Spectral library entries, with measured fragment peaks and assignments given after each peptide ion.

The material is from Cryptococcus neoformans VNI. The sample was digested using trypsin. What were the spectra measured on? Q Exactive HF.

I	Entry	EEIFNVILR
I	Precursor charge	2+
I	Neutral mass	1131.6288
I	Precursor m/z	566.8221
#m/z;intensity;Annotation
60.045;2.1;
69.071;1.5;
70.066;12.5;
72.081;8.6;imm(V)
84.045;4.7;imm(E-H2O)
86.097;100.0;imm(L/I)
101.071;1.6;
102.055;7.9;a1
116.071;1.7;
120.081;32.0;imm(F)
129.102;3.6;
136.076;2.4;
143.118;1.6;
147.113;4.2;
159.092;1.7;
171.113;1.7;
175.119;16.8;y1
183.149;4.0;
187.071;2.2;
195.077;2.8;
199.108;2.4;
201.124;3.0;
211.144;2.1;
213.087;5.2;
215.139;2.1;
227.102;5.3;
227.175;1.6;int. IL
229.118;1.5;
231.097;15.2;a2
233.165;6.4;int. IF-CO
241.082;14.8;b2-H2O
259.092;36.8;b2
261.159;3.8;int. IF
262.118;7.6;int. FN
272.172;3.4;
288.203;15.3;y2
326.170;9.0;
340.187;1.6;
341.145;3.0;
354.165;13.5;b3-H2O
361.187;1.8;int. FNV
372.176;6.0;b3
375.202;3.9;int. IFN
381.237;2.3;y6(2+)
385.256;1.4;
401.287;30.5;y3
454.229;3.1;
473.240;1.7;
499.297;4.2;
500.355;17.1;y4
501.233;3.3;b4-H2O
511.252;7.3;
597.373;1.7;y5-NH3
612.384;2.0;
614.398;33.7;y5
615.278;1.7;b5-H2O
648.334;4.7;
714.042;1.5;
714.344;4.2;b6-H2O
727.413;1.9;
744.441;1.8;y6-NH3
761.466;23.6;y6
795.403;1.5;
874.550;4.3;y7
P(correct): 99%

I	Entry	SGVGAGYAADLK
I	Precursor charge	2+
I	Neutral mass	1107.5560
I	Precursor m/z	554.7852
#m/z;intensity;Annotation
55.055;2.9;
60.045;2.9;a1
70.066;5.1;
72.081;100.0;imm(V)
84.081;3.0;imm(K-NH3)
86.097;16.2;imm(L/I)
101.071;1.9;int. GA-CO
110.072;1.7;
117.066;1.5;a2
129.066;2.0;int. GA
129.102;8.3;y1-H2O
130.086;1.8;y1-NH3
136.076;2.9;imm(Y)
143.118;2.9;
145.061;6.6;b2
147.113;6.7;y1
157.097;6.1;int. GV
171.113;2.1;
173.129;1.4;
175.119;1.5;
183.113;2.0;
186.087;1.7;int. GAG
199.108;9.7;
201.123;2.8;
212.480;9.2;
212.493;1.4;
213.087;2.0;
215.139;1.5;
216.134;3.6;a3
221.092;1.5;int. GY
226.118;2.0;b3-H2O
228.134;2.4;int. VGA
241.082;4.1;
244.129;17.7;b3
251.102;1.9;
255.109;1.5;
256.129;1.6;
260.197;11.5;y2
270.144;3.0;
273.119;3.1;
273.155;1.9;a4
283.140;3.4;b4-H2O
301.150;6.9;b4
316.129;2.9;
326.182;2.1;
327.165;2.5;
344.193;8.7;a5
354.176;3.8;b5-H2O
372.187;9.0;b5
375.224;3.3;y3
411.198;2.6;b6-H2O
413.215;1.4;
439.743;4.3;
442.204;2.0;
446.261;4.5;y4
482.758;2.6;y10(2+)
516.259;3.4;
517.298;6.6;y5
526.300;1.7;
545.780;3.7;prec-H2O(2+)
680.361;3.8;y6
737.382;14.9;y7
808.418;4.0;y8
865.440;10.9;y9
P(correct): 99%

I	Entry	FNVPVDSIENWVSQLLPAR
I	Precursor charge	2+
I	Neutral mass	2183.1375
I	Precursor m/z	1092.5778
#m/z;intensity;Annotation
70.066;1.1;imm(P)
72.082;1.4;imm(V)
79.802;1.0;
120.081;4.6;imm(F)
169.133;2.1;
175.119;5.3;y1
245.092;1.6;b2-NH3
246.156;1.6;y2
262.118;44.8;b2
304.060;2.0;
312.155;7.6;int. PVD
325.198;1.1;y3-H2O
343.208;100.0;y3
361.186;16.4;b3
399.188;2.6;int. PVDS
441.213;1.1;b4-NH3
456.292;18.4;y4
458.239;2.2;b4
484.278;1.1;
557.308;2.8;b5
569.376;6.9;y5
641.312;1.5;int. PVDSIE
697.434;2.3;y6
713.097;3.0;
784.463;4.6;y7
1220.751;1.0;
P(correct): 99%

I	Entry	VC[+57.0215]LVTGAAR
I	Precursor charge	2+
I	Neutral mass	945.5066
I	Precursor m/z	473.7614
#m/z;intensity;Annotation
55.055;4.0;
70.066;6.7;
72.082;81.2;imm(V)
74.061;5.8;imm(T)
84.045;2.6;
84.081;2.7;
86.097;77.6;imm(L/I)
101.072;3.3;
110.072;4.0;
117.103;47.7;
120.081;5.0;
129.103;5.7;
133.043;2.7;imm(C(cam))
136.076;2.7;
143.118;7.7;
147.113;3.3;
157.134;100.0;
161.092;3.1;
166.087;9.0;
171.077;3.0;
173.128;3.1;int. VT-CO
175.119;11.3;y1
183.113;2.8;int. VT-H2O
185.119;2.0;
185.129;43.1;
185.165;53.2;
189.087;6.4;
201.124;3.2;int. VT
213.160;28.1;
213.201;38.7;
215.140;2.9;
218.151;2.6;
232.112;22.9;a2
243.080;25.9;
246.128;8.3;int. C[+57.0215]L-CO
246.156;3.0;y2
260.107;92.6;b2
274.123;10.6;int. C[+57.0215]L
282.182;15.5;
284.197;8.0;
286.176;2.8;
309.663;2.0;
373.167;3.3;
373.191;37.2;b3
374.216;21.6;y4
415.222;3.5;y8-H2O(2+)
424.227;8.0;y8(2+)
428.220;2.9;
433.242;4.4;
444.265;2.5;
456.231;4.8;
464.244;2.0;
501.246;6.8;
548.268;11.8;
572.282;9.3;
574.332;58.7;y6
574.382;3.4;
575.876;2.1;
659.315;13.5;
661.354;3.5;
687.416;64.1;y7
732.392;14.6;
760.362;22.6;
847.445;4.0;y8
P(correct): 99%

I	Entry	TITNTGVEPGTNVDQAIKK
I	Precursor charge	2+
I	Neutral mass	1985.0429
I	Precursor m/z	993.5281
#m/z;intensity;Annotation
56.748;16.0;
72.989;14.6;
78.689;17.0;
83.665;15.4;
84.081;15.5;imm(K-NH3)
95.355;14.6;
129.102;62.7;y1-H2O
147.112;21.8;y1
170.948;19.3;
187.144;42.2;a2
215.139;76.2;b2
216.098;42.7;int. TN
275.208;99.6;y2
304.057;56.0;
316.186;31.2;b3
331.301;15.3;
372.188;22.5;int. NTGV
378.996;16.9;
388.291;43.7;y3
391.656;18.1;
409.241;17.1;
412.218;30.2;b4-H2O
430.228;18.8;b4
459.329;26.0;y4
513.265;38.3;b5-H2O
531.277;73.5;b5
570.289;29.7;b6-H2O
584.267;38.4;int. PGTNVD
587.387;100.0;y5
602.276;26.1;
651.340;18.0;
669.356;46.4;b7-H2O
670.349;37.4;
678.490;17.5;
687.365;24.5;b7
702.411;20.1;y6
712.700;34.5;
798.398;28.9;b8-H2O
799.382;24.8;b8-NH3
800.389;25.1;b8-NH3 M+1
816.411;34.4;b8
1508.610;19.8;
P(correct): 99%